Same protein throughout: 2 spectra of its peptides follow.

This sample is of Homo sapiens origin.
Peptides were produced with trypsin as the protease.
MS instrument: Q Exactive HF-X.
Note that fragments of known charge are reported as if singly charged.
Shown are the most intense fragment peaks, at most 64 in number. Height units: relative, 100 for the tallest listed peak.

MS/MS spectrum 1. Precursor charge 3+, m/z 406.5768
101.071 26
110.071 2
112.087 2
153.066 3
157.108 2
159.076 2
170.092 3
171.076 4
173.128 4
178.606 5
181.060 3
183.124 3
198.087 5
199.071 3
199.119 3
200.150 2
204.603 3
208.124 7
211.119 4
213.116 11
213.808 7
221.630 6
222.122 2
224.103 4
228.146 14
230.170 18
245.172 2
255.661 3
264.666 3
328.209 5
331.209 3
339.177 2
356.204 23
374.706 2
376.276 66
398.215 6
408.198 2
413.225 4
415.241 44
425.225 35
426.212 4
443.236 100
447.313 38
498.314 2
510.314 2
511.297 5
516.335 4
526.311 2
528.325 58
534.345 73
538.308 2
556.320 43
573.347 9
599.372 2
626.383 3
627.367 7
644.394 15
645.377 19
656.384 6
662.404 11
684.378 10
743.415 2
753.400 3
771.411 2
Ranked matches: {"RAQSLQSAK(+229.16)": "99%"}
Peak assignments:
- 101.071: Q immonium
- 112.087: R-NH3 immonium
- 159.076: internal SA
- 170.092: b3-NH3^2+
- 178.606: b3^2+
- 200.150: a2
- 211.119: b2-NH3
- 213.116: b4-H2O^2+
- 222.122: b4^2+
- 228.146: b2
- 230.170: cleaved tag
- 328.209: a3
- 339.177: b3-NH3
- 356.204: b3
- 376.276: y1
- 415.241: a4
- 425.225: b4-H2O
- 426.212: b4-NH3
- 443.236: b4
- 447.313: y2
- 516.335: y3-H2O
- 528.325: a5
- 534.345: y3
- 538.308: b5-H2O
- 556.320: b5
- 644.394: y4-H2O
- 645.377: y4-NH3
- 656.384: a6
- 662.404: y4
- 684.378: b6
- 743.415: a7
- 753.400: b7-H2O
- 771.411: b7

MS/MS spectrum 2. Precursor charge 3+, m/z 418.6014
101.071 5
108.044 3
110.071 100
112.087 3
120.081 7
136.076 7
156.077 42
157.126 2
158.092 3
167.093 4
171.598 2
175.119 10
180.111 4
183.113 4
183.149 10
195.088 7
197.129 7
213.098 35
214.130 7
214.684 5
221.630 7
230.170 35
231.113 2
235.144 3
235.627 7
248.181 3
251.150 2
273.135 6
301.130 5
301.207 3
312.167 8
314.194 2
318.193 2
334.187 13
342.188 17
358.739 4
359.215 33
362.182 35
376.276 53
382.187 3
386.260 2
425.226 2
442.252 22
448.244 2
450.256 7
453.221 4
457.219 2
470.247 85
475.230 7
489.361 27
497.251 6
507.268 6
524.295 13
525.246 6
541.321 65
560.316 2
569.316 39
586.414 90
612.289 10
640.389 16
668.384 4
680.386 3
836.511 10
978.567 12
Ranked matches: {"RGQQVVPLK(+229.16)": "99%"}
Peak assignments:
- 101.071: Q immonium
- 112.087: R-NH3 immonium
- 171.598: b3^2+
- 214.130: b2
- 230.170: cleaved tag
- 235.627: b4^2+
- 314.194: a3
- 342.188: b3
- 376.276: y1
- 442.252: a4
- 453.221: b4-NH3
- 470.247: b4
- 489.361: y2
- 541.321: a5
- 569.316: b5
- 586.414: y3
- 640.389: a6
- 668.384: b6

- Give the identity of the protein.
  Periplakin (PPL, O60437).